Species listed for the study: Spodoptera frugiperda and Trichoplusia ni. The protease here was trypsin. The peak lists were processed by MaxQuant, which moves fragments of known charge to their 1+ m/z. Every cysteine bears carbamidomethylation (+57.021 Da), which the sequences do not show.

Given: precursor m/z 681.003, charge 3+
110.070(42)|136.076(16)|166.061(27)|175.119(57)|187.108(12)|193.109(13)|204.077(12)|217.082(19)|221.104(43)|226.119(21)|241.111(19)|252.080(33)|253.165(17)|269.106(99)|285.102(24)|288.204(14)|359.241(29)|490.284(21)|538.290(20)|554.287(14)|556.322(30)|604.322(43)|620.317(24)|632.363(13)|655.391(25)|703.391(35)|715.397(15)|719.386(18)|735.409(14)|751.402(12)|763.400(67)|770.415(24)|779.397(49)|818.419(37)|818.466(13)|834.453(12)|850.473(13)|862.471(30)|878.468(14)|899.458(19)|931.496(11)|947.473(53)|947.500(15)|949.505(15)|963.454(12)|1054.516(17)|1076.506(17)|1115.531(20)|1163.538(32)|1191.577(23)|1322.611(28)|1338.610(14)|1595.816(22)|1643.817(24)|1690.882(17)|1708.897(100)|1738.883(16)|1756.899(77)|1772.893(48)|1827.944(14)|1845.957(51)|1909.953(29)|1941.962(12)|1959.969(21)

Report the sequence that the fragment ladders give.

The neutral mass of the precursor (m/z 681.003, 3+) is 2039.987 Da.

Series: y; read from: C-terminus; start: water plus a proton (19.018):
y1 175.119: +156.101 = R
y2 288.204: +113.085 = L/I
y3 359.241: +71.037 = A
y4 490.284: +131.043 = M
y5 604.322: +114.038 = N
y6 703.391: +99.069 = V
y7 818.419: +115.028 = D
y9 1076.506: +258.087 = possibly E + E
y10 1163.538: +87.032 = S
y 1643.817: +480.279 = a gap that this step does not resolve
y 1756.899: +113.082 = L/I
Taking the last y ion from MH+ leaves 284.10 = a gap that could be H + M(+15.99)

b ions read from the N-terminal end; the starting point is a proton (1.007):
b2 285.102: +284.095 = a gap that could be H + M(+15.99)
b4 554.287: +269.185 = a gap that could be L/I + R
b6 779.397: +225.110 = a gap that could be P + Q
b7 878.468: +99.071 = V
b 1338.610: +460.142 = a gap that this step does not resolve

Between the cleavages of b 554.287 and y 1643.817, by the precursor mass: 156.10 = R

The steps fix [284.095]LR[225.110]VS[258.087]DVNMALR, where a mass stands for residues that they leave open. I and L are not distinguished.

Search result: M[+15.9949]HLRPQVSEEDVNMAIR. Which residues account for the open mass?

Gap 284.095 -> M[+15.9949]H (284.094)
Gap 225.110 -> PQ (225.111)
Gap 258.087 -> EE (258.085)
Peptide mass: 2039.988 Da (calculated).

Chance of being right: 0.98
Fragment annotation: 175.119 is y1, 288.204 is y2, 359.241 is y3, 490.284 is y4, 604.322 is y5, 703.391 is y6, 818.419 is y7, 1076.506 is y9, 1163.538 is y10, 1643.817 is y14, 1756.899 is y15, 285.102 is b2, 554.287 is b4, 779.397 is b6, 878.468 is b7, 1338.610 is b11, 1738.883 is y15-18, 221.104 is b2-64, 715.397 is b6-64, 751.402 is a6, 850.473 is a7, 110.070 is imm H